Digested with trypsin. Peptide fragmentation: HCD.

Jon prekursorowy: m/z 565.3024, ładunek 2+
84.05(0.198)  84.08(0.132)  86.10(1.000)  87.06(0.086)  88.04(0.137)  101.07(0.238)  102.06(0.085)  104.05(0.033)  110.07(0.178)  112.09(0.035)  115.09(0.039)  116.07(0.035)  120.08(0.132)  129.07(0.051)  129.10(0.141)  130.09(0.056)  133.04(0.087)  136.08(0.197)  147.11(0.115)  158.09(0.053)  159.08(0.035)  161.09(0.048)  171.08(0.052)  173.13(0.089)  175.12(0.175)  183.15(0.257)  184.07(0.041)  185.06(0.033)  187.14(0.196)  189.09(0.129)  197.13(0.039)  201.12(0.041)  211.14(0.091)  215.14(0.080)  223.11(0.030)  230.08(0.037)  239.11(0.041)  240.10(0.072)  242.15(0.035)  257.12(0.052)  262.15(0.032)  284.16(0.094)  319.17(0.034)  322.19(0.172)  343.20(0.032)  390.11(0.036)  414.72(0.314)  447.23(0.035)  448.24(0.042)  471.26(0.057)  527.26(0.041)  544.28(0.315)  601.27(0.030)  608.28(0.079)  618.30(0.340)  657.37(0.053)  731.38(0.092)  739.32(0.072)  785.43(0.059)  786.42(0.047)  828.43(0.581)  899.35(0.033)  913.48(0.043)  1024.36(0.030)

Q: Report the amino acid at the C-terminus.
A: That is arginine (R).

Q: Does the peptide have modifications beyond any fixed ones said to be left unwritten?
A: No reportable modification.

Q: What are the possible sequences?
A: {"TSIPIGQNSGR": "confident"}

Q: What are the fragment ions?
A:
Q-NH3 immonium 84.05
L/I immonium 86.10
N immonium 87.06
Q immonium 101.07
R-NH3 immonium 112.09
y1-NH3 158.09
a2 161.09
b2-H2O 171.08
internal-SI-CO 173.13
y1 175.12
internal-IP-CO 183.15
b2 189.09
internal-SI 201.12
internal-IP 211.14
b3-H2O 284.16
y3 319.17
y8++ 414.72
y9++ 471.26
y6-NH3 601.27
y6 618.30
y7 731.38
y8 828.43

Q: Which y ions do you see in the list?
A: y1, y3, y6, y7, y8 and y9.

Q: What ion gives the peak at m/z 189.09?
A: For m/z 189.09, the assignment is b2: the first 2 residues (TS), charge 1+.

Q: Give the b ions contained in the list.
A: b2.